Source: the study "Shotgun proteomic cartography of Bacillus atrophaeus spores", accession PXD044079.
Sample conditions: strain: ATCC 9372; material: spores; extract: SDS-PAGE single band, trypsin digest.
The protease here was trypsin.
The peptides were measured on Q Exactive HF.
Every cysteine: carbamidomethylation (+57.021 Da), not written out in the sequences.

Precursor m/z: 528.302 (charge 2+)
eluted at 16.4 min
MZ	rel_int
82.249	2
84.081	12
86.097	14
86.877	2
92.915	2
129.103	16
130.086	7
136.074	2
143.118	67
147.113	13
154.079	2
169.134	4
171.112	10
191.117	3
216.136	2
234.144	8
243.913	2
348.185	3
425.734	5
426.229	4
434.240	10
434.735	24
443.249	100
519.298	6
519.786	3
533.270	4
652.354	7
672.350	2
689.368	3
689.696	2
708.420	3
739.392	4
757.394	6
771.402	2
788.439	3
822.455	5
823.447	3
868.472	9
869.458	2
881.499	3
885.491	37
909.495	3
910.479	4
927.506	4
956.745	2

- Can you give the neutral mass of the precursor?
  1054.589 Da, the result of (m/z minus 1.00728) times 2.

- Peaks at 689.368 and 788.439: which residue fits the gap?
  Here the gap is 99.071, a match for valine (V) with its residue mass of 99.068.

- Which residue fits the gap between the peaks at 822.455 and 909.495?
  The residue mass of serine (S) is 87.032, which matches the gap of 87.040.

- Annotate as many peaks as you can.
  - y1, 147.113
- y2, 234.144
- y3, 348.185
- y5, 533.270
- y6, 689.368
- y7, 788.439
- y8, 885.491
- y8^2, 443.249
- b2, 171.112
- b7, 708.420
- b8, 822.455
- b9, 909.495
- y1-H2O, 129.103
- y1-NH3, 130.086
- y2-H2O, 216.136
- y6-NH3, 672.350
- y7-NH3, 771.402
- y8-NH3, 868.472
- y8-H2O^2, 434.240
- y8-NH3^2, 434.735
- a2, 143.118
- a9, 881.499
- parent-H2O^2, 519.298
- parent-NH3^2, 519.786
- int. PVRGQN, 652.354
- immonium K-NH3, 84.081
- immonium L/I, 86.097

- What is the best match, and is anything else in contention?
  GLPVRGQNSK, probability 0.99

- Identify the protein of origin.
  Small ribosomal subunit protein uS13 (rpsM, A0ABM5M3P9), residues 94 to 103.